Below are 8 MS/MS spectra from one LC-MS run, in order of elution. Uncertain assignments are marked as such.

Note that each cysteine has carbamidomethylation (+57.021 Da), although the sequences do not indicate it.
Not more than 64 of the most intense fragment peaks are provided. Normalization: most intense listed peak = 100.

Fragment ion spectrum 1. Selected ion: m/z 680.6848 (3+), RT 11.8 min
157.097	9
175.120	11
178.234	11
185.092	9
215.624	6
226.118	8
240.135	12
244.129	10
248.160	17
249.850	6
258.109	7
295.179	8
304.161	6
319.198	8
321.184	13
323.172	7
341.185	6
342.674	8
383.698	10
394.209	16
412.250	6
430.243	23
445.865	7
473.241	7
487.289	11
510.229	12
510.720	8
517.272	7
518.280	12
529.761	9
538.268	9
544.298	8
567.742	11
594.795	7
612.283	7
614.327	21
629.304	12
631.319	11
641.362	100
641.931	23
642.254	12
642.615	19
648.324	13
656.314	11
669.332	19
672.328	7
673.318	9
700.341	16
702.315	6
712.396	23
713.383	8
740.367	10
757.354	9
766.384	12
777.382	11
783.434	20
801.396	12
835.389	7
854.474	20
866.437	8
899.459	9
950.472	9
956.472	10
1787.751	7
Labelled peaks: {"y2 +TK": 248.160, "y3 +A": 319.198, "y5 +PA": 487.289, "y7 +PG": 641.362, "y7^2": 321.184, "y8 +A": 712.396, "y9 +A": 783.434, "y10 +A": 854.474, "y19^2": 956.472, "b2 +KD": 244.129, "b4 +TQ": 473.241, "b6 +AE": 673.318, "b9^2 +KQE": 529.761, "b11^2 +QA": 629.304, "b13^2 +AA": 700.341, "b15^2 +PG": 777.382, "b2-H2O": 226.118, "b12-NH3^2": 656.314, "b14-NH3^2": 740.367, "int AAP": 240.135, "int QE": 258.109, "int APGP": 323.172, "int PGPAA": 394.209}
Interpretation: KDTQAEKQEQAAAPGPAATK [confident]
Precursor error: +2.1 ppm | From protein: Cell cycle exit and neuronal differentiation protein 1 (Cend1, Q9JKC6) | Taxon: Mus musculus | Stretches of unproven order: T3-Q4, A5-E6, K7-E9, P14-G15, P16-A17, T19-K20

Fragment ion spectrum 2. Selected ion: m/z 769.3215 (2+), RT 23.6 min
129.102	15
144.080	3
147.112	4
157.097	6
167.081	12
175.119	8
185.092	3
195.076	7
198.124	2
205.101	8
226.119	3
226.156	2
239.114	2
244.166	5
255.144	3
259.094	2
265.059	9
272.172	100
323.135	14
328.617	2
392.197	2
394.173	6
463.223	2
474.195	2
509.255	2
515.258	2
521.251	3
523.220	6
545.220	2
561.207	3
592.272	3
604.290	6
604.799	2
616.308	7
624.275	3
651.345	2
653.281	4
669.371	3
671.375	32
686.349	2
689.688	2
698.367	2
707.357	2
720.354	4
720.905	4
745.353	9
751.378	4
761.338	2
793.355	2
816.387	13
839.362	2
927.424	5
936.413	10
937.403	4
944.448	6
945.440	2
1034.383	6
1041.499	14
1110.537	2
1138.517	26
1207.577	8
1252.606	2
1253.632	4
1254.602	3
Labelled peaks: {"y1 +R": 175.119, "y2 +P": 272.172, "y4 +QD": 515.258, "y5 +T": 616.308, "y6 +E": 745.353, "y7 +A": 816.387, "y8 +Q": 944.448, "y9 +P": 1041.499, "y9^2": 521.251, "y11^2 +PS[Phospho]": 653.281, "y2-NH3": 255.144, "y8-NH3": 927.424, "y10-H3PO4": 1110.537, "y11-H3PO4": 1207.577, "y11-H3PO4^2": 604.290, "b6-H3PO4": 624.275, "a2": 205.101, "int PQ-CO": 198.124, "int PQ": 226.119, "int PS[Phospho]": 265.059, "int PS[Phospho]PQA": 561.207}
Interpretation: TMPS[Phospho]PQAETQDPR [confident]
Precursor error: +0.3 ppm | From protein: DENN domain-containing protein 1A (Dennd1a, Q8K382) | Taxon: Mus musculus | Stretches of unproven order: T1-M2, P3-S4, Q10-D11

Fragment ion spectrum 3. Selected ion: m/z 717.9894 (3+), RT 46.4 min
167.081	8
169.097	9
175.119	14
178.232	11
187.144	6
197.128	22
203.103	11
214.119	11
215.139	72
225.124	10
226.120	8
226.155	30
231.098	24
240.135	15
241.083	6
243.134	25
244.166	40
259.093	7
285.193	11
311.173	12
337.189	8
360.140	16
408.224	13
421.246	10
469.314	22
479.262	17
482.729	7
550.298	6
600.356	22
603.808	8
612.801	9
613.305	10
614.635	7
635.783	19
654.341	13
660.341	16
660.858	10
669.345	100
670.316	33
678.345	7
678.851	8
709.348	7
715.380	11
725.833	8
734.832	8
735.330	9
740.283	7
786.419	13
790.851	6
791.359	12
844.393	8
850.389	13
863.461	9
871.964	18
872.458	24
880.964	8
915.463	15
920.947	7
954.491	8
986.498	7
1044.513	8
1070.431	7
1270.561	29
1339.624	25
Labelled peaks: {"y2 +PK": 244.166, "y4 +PK": 469.314, "y5 +M": 600.356, "y6 +D": 715.380, "y7 +A": 786.419, "y8 +E": 915.463, "y9 +E": 1044.513, "b2 +EI": 243.134, "y2-H2O": 226.155, "y12-H3PO4": 1339.624, "y12-H3PO4^2": 670.316, "y13-H3PO4^2": 734.832, "b2-H2O": 225.124, "a2": 215.139, "int TEE": 360.140, "y13-H3PO4^2 iso1": 735.330}
Interpretation: EIITEEPS[Phospho]EEEADMPKPK [confident]
Precursor error: +6.2 ppm | From protein: Nucleolar RNA helicase 2 (Ddx21, Q9JIK5) | Taxon: Mus musculus | Stretches of unproven order: E1-I2, I3-E9, P15-K16, P17-K18

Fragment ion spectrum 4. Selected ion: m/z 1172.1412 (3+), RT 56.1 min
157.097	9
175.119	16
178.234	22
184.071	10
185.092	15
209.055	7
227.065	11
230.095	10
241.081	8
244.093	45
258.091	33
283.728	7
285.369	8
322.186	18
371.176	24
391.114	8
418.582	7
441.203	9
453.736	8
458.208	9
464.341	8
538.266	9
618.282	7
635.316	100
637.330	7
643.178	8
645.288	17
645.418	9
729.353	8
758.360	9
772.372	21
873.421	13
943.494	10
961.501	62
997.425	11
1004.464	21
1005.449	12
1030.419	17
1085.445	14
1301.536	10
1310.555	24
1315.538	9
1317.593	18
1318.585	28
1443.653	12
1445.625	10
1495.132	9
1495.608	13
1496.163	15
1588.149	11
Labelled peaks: {"y1 +R": 175.119, "y2 +F": 322.186, "y4 +SE": 538.266, "y5 +P": 635.316, "y6 +H": 772.372, "y7 +T": 873.421, "y8 +M": 1004.464, "y11 +PSE": 1317.593, "y24^2": 1315.538, "y27^2 +CLS": 1495.608, "b2 +DQ": 244.093, "y5-NH3": 618.282, "y13-H3PO4": 1443.653, "y28-H3PO4^2": 1495.132, "b2-NH3": 227.065, "int GV": 157.097, "int PS": 185.092, "int PC-CO": 230.095, "int PC": 258.091, "int PCL": 371.176, "int SPCL": 458.208, "y11 iso1": 1318.585}
Interpretation: DQPSPCLSSAEDSGVEEGQGS[Phospho]PSEMTHPSEFR [likely]

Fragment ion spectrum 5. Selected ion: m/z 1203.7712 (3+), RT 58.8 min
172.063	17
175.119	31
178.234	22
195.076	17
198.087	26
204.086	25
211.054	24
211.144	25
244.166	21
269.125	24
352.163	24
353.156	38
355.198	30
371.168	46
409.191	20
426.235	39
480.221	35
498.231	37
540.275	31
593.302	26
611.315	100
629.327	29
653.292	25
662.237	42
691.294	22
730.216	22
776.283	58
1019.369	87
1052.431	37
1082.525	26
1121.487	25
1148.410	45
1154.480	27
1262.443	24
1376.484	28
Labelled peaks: {"y3 +HTN": 371.168, "y5 +CM": 662.237, "y6 +N": 776.283, "y8 +NE": 1019.369, "y9 +E": 1148.410, "b8": 629.327, "y3-H2O": 353.156, "b3-H2O": 198.087, "b4-H2O": 269.125, "b7-H2O": 498.231, "b8-H2O": 611.315, "int IP": 211.144}
Interpretation: GASAATGIPLES[Phospho]DEDS[Phospho]NDNDNDLENENCMHTN [unlikely]; GAS[Phospho]AATGIPLES[Phospho]DEDSNDNDNDLENENCMHTN [unlikely]; GAS[Phospho]AATGIPLESDEDS[Phospho]NDNDNDLENENCMHTN [unlikely]; GASAAT[Phospho]GIPLES[Phospho]DEDSNDNDNDLENENCMHTN [unlikely]

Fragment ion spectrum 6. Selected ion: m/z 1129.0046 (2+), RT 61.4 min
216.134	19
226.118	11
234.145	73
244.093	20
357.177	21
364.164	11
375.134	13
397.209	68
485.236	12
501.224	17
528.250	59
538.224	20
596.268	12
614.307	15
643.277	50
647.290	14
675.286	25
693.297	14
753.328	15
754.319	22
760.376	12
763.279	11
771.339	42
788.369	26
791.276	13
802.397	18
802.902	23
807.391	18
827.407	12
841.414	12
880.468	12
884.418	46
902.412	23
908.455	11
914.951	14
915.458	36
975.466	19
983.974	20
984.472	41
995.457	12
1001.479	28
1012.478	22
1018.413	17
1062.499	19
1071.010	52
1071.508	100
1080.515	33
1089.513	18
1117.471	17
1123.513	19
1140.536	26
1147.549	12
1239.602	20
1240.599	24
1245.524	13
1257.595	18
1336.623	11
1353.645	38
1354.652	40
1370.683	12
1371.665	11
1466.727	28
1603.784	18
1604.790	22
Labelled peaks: {"y2 +SK": 234.145, "y3 +Y": 397.209, "y4 +M": 528.250, "y5 +D": 643.277, "y6 +Q": 771.339, "y7 +L": 884.418, "y8 +Q": 1012.478, "y9 +Q": 1140.536, "y10 +V": 1239.602, "y11 +N": 1353.645, "y12 +L": 1466.727, "y13 +H": 1603.784, "y13^2": 802.397, "y15^2 +PQ": 914.951, "b7": 791.276, "b10 +LNV": 1117.471, "b11 +Q": 1245.524, "y2-H2O": 216.134, "y6-H2O": 753.328, "y8-NH3": 995.457, "y9-NH3": 1123.513, "y11-NH3": 1336.623, "b3-H2O": 244.093, "b7-H3PO4": 693.297, "b11-H3PO4": 1147.549, "a7": 763.279, "int PQ": 226.118, "int LQD": 357.177, "int QDM": 375.134, "int QLQD": 485.236, "y13^2 iso1": 802.902, "y10 iso1": 1240.599, "y11 iso1": 1354.652, "y13 iso1": 1604.790}
Interpretation: SSSS[Phospho]PQHLNVQQLQDMYSK [possible]; SSS[Phospho]SPQHLNVQQLQDMYSK [unlikely]; SS[Phospho]SSPQHLNVQQLQDMYSK [unlikely]
From protein: Potassium voltage-gated channel subfamily B member 1 (Kcnb1, Q03717) | Taxon: Mus musculus

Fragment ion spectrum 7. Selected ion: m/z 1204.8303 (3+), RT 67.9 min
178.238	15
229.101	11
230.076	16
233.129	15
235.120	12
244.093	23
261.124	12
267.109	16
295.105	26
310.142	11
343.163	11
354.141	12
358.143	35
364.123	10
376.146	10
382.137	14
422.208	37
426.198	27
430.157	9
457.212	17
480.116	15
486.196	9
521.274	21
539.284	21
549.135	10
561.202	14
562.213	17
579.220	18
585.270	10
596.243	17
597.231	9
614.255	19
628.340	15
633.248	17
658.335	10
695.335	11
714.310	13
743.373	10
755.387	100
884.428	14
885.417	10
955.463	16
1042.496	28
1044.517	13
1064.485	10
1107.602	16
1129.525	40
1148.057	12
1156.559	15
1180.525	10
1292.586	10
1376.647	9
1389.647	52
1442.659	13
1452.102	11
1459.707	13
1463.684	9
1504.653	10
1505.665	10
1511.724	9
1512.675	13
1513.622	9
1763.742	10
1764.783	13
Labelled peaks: {"y4": 422.208, "y5 +V": 521.274, "y6 +H": 658.335, "y7 +P": 755.387, "y8 +E": 884.428, "y9 +A": 955.463, "y10 +S": 1042.496, "y11 +S": 1129.525, "y12 +Y": 1292.586, "y13 +P": 1389.647, "y13^2": 695.335, "y14 +D": 1504.653, "y17 +GSD": 1763.742, "y2-NH3": 261.124, "b5-NH3": 480.116, "b6-H3PO4": 486.196, "b7-H3PO4": 614.255, "int PME": 358.143, "int DPY": 376.146, "int PMEV": 457.212, "int PMEVQ": 585.270, "int PMEVQE": 714.310, "y14 iso1": 1505.665}
Interpretation: QGS[Phospho]GSSQPMEVQEGYGFGSDDPYSSAEPHVSGMK [possible]; QGSGS[Phospho]SQPMEVQEGYGFGSDDPYSSAEPHVSGMK [unlikely]; QGSGSS[Phospho]QPMEVQEGYGFGSDDPYSSAEPHVSGMK [unlikely]
From protein: Transcription intermediary factor 1-beta (Trim28, Q62318) | Taxon: Mus musculus

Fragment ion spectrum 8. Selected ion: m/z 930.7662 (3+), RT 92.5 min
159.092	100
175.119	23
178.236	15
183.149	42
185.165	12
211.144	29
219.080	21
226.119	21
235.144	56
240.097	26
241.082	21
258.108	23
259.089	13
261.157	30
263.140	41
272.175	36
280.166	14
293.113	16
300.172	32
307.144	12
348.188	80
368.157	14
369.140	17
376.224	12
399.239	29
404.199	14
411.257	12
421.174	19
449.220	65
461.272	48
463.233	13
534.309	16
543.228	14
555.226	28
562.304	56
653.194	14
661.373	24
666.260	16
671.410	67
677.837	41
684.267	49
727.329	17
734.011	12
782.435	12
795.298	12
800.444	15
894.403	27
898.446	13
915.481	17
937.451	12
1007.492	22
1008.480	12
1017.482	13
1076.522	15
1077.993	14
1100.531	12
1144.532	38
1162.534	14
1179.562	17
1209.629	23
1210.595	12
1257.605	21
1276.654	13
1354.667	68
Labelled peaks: {"y2 +NK": 261.157, "y3 +S": 348.188, "y4 +L": 461.272, "y6 +PI": 671.410, "y8 +DE": 915.481, "b2 +YV": 263.140, "b3 +W": 449.220, "b4 +L": 562.304, "b5 +V": 661.373, "y8-NH3": 898.446, "y10-H3PO4": 1144.532, "y12-H3PO4": 1354.667, "y12-H3PO4^2": 677.837, "y19-H2O^2": 1162.534, "a2": 235.144, "a4": 534.309, "int PL-CO": 183.149, "int PL": 211.144, "int QP": 226.119, "int EQ-H2O": 240.097, "int EQ": 258.108, "int WL-CO": 272.175, "int YE": 293.113, "int WL": 300.172, "int LVY": 376.224, "int VWL": 399.239, "int YEQ": 421.174, "imm(W)": 159.092}
Interpretation: YVWLVYEQEQPLS[Phospho]CDEPILSNK [confident]
Precursor error: +3.9 ppm | From protein: Phosphatidylethanolamine-binding protein 1 (Pebp1, P70296) | Taxon: Mus musculus | Stretches of unproven order: Y1-V2, Y6-C14, D15-E16, P17-I18, N21-K22

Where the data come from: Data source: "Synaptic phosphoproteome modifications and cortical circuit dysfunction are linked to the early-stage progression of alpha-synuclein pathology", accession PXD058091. Sampled organism(s): Mus musculus. Digestion protease: trypsin. MS/MS on Orbitrap Fusion Lumos, fragmentation by HCD.